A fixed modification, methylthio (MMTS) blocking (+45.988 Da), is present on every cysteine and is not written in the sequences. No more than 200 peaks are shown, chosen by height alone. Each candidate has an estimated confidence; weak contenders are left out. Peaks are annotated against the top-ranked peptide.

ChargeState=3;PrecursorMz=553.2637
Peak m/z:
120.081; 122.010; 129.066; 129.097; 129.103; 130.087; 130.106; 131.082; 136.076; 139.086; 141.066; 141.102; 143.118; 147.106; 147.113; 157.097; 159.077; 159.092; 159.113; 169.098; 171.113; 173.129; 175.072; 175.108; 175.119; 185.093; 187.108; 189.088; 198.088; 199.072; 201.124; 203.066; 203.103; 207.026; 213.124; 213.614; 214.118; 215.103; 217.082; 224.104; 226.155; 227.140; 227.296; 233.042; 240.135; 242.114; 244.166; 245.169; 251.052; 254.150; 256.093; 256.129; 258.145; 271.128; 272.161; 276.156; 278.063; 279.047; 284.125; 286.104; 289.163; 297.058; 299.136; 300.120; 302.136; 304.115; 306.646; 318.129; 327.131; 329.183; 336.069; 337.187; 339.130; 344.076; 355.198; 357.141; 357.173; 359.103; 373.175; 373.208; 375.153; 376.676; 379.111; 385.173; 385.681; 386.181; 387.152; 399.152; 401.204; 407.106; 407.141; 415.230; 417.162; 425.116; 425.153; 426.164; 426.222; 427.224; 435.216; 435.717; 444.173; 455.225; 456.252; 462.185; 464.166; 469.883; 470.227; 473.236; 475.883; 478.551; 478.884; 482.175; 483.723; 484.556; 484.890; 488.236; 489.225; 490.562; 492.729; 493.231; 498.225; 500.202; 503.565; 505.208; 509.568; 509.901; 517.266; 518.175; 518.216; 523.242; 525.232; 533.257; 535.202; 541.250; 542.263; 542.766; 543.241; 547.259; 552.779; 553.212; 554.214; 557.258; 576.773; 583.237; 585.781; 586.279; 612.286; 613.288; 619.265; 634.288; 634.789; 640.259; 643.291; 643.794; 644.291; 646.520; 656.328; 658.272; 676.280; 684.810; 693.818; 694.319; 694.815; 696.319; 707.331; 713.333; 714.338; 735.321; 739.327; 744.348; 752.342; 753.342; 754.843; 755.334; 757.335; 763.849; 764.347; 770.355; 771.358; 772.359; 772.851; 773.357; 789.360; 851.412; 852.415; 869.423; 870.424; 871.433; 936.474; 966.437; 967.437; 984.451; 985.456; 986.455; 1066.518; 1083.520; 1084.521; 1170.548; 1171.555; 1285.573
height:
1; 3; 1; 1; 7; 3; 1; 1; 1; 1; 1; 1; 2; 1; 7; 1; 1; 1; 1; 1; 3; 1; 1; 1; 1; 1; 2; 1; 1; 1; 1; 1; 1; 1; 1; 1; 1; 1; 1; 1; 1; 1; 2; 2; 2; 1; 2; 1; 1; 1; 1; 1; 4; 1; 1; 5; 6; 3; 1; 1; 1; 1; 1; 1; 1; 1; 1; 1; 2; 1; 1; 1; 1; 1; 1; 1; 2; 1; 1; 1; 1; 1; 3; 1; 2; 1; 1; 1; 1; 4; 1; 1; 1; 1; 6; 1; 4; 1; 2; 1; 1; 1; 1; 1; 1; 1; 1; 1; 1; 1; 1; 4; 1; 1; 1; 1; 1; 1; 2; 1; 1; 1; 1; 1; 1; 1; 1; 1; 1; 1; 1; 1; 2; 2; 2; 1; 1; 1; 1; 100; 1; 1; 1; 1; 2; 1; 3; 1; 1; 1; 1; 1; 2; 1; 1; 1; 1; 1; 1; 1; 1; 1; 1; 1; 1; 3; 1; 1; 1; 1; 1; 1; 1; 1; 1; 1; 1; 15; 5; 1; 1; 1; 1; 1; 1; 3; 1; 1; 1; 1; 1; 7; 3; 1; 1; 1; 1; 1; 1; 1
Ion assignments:
ion	m/z
internal-VG-CO	129.103
internal-VG-CO isotope	130.106
internal-GT-CO	131.082
internal-GT-H2O	141.066
a2	143.118
internal-VG	157.097
internal-GT	159.077
internal-SV-CO	159.113
internal-SV-H2O	169.098
b2	171.113
internal-DS-CO	175.072
internal-TT-CO	175.108
y1	175.119
internal-TT-H2O	185.093
internal-SV	187.108
internal-TD-CO	189.088
internal-TD-H2O	199.072
internal-DS	203.066
internal-TT	203.103
y3++	213.614
y3++ isotope	214.118
internal-VD	215.103
internal-TD	217.082
internal-VGT-H2O	240.135
a3	244.166
a3 isotope	245.169
b3-H2O	254.150
internal-VGT	258.145
y4++	271.128
b3	272.161
internal-DSV-H2O	284.125
internal-TDS-H2O	286.104
y2	289.163
internal-TTD-H2O	300.120
internal-DSV	302.136
internal-TDS	304.115
y5++	306.646
internal-TTD	318.129
internal-VGTA	329.183
b4-H2O	355.198
y6++	357.173
internal-DVGT	373.175
b4	373.208
internal-GTTD	375.153
y7-H2O++	376.676
y7++	385.681
y7++ isotope	386.181
internal-SVDV	401.204
internal-DSVD	417.162
y3	426.222
y3 isotope	427.224
y8++	435.216
y8++ isotope	435.717
b5-H2O	470.227
y9-H2O++	483.723
b5	488.236
y9++	492.729
y9++ isotope	493.231
y4-H2O	523.242
y10-H2O++	533.257
y4	541.250
y10++	542.263
y10++ isotope	542.766
precursor-H2O+++	547.259
b6-H2O	557.258
y11-H2O++	576.773
y11++	585.781
y11++ isotope	586.279
y5	612.286
y5 isotope	613.288
y12-H2O++	634.288
y12-H2O++ isotope	634.789
y12++	643.291
y12++ isotope	643.794
y12++ 2nd isotope	644.291
b7-H2O	656.328
y13-H2O++	684.810
y13++	693.818
y13++ isotope	694.319
y13++ 2nd isotope	694.815
y6	713.333
y6 isotope	714.338
y14++	744.348
y7-H2O	752.342
y7-H2O isotope	753.342
y15-H2O++	763.849
y15-H2O++ isotope	764.347
y7	770.355
y7 isotope	771.358
y7 2nd isotope	772.359
y15++	772.851
y15++ isotope	773.357
b8	789.360
y8-H2O	851.412
y8-H2O isotope	852.415
y8	869.423
y8 isotope	870.424
y8 2nd isotope	871.433
y9-H2O	966.437
y9-H2O isotope	967.437
y9	984.451
y9 isotope	985.456
y9 2nd isotope	986.455
y10	1083.520
y10 isotope	1084.521
y11	1170.548
y11 isotope	1171.555
y12	1285.573
Peptide: LGTTDSVDVGTADHNR
Est. probability: 0.99
Theoretical neutral mass: 1656.7703 Da; Precursor mass error: -0.6 ppm; Intensity explained: 42%; Observed mass: 1656.769 Da; Order not fixed by the main ion series: none

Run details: The sample under study is from Arabidopsis thaliana. Experimental condition: strain: Col-0; material: seedlings, 7-day-old; extract: streptavidin pull-down of biotinylated proteins, on-bead trypsin digest. Protease used: trypsin. Acquisition details: instrument Orbitrap Exploris 480, fragmentation HCD.